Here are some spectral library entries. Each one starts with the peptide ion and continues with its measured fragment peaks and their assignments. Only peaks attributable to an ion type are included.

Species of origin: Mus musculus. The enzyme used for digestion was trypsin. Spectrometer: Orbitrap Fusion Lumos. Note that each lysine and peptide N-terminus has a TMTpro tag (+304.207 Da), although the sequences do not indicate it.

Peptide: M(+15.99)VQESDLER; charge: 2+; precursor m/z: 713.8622
158.092[7](y1-NH3) 175.119[71](y1) 287.134[9](y2-NH3) 304.162[7](y2) 305.214[17](intact tag) 400.219[6](y3-NH3) 417.245[100](y3) 452.249[13](b1)
487.320[13](b2-CH4SO) 515.244[4](y4-NH3) 532.273[6](y4) 551.317[8](b2) 615.377[16](b3-CH4SO) 619.303[34](y5) 679.375[7](b3) 744.419[13](b4-CH4SO)
748.346[6](y6) 808.418[4](b4) 831.452[5](b5-CH4SO) 876.404[13](y7) 946.478[48](b6-CH4SO) 958.447[8](y8-NH3) 975.470[23](y8) 1010.473[14](b6)
1123.556[7](b7)
Confidence in the match: near certain, 99%

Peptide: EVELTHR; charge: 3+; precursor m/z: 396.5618
110.071[45](immonium H) 112.087[2](immonium R-NH3) 158.092[9](y1-NH3) 175.119[52](y1) 197.128[3](internal-LT-H2O) 207.117[2](y3(2+)) 211.119[1](internal-TH-CO) 215.139[5](internal-LT)
221.103[3](internal-TH-H2O) 239.114[7](internal-TH) 252.145[7](y6(3+)) 294.167[4](y2-H2O) 295.151[11](y2-NH3) 305.214[33](intact tag) 312.177[25](y2) 319.175[2](y5-H2O(2+))
352.198[2](internal-LTH) 369.198[3](y6-NH3(2+)) 406.262[22](a1) 413.225[38](y3) 434.257[100](b1) 505.330[11](a2) 508.300[2](y4-H2O) 515.316[2](b2-H2O)
526.308[25](y4) 533.325[35](b2) 634.372[6](a3) 637.340[7](y5-H2O) 655.350[14](y5) 662.367[24](b3) 754.420[2](y6) 775.445[1](b4)
Confidence in the match: near certain, 99%

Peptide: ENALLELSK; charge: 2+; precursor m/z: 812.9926
186.087[4](internal-NA) 227.175[3](internal-LL) 299.170[7](internal-NAL) 305.214[49](intact tag) 356.217[4](internal-LLE) 406.261[10](a1) 434.256[46](b1) 451.319[56](y1)
520.304[6](a2) 538.351[59](y2) 548.299[44](b2) 591.342[22](a3) 619.337[69](b3) 651.435[55](y3) 704.425[22](a4) 732.420[100](b4)
762.466[10](y4-H2O) 780.477[41](y4) 803.987[4](parent-H2O(2+)) 817.511[7](a5) 845.504[65](b5) 893.560[41](y5) 946.555[5](a6) 957.525[6](b6-NH3)
974.547[88](b6) 1006.646[17](y6) 1077.686[9](y7) 1087.631[32](b7) 1174.670[15](b8) 1191.723[17](y8)
Confidence in the match: near certain, 99%

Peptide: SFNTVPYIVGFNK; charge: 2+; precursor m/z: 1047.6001
120.081[4](immonium F) 136.075[3](immonium Y) 233.128[8](internal-PY-CO) 261.123[14](internal-PY) 305.214[36](intact tag) 364.251[8](a1) 374.207[12](internal-PYI) 392.246[28](b1)
451.320[36](y1) 473.274[6](internal-VPYI) 511.317[6](a2) 521.304[6](b2-H2O) 539.314[13](b2) 548.338[7](y2-NH3) 565.363[41](y2) 625.361[8](a3)
653.357[40](b3) 712.431[18](y3) 726.410[23](a4) 736.394[29](b4-H2O) 754.405[100](b4) 769.452[72](y4) 825.480[47](a5) 835.463[30](b5-H2O)
853.473[99](b5) 868.521[36](y5) 950.528[6](b6) 981.605[14](y6) 1085.595[11](a7) 1113.589[23](b7) 1144.669[6](y7) 1224.702[4](y8-NH3)
1226.671[10](b8) 1241.721[69](y8) 1325.748[8](b9)
Confidence in the match: near certain, 99%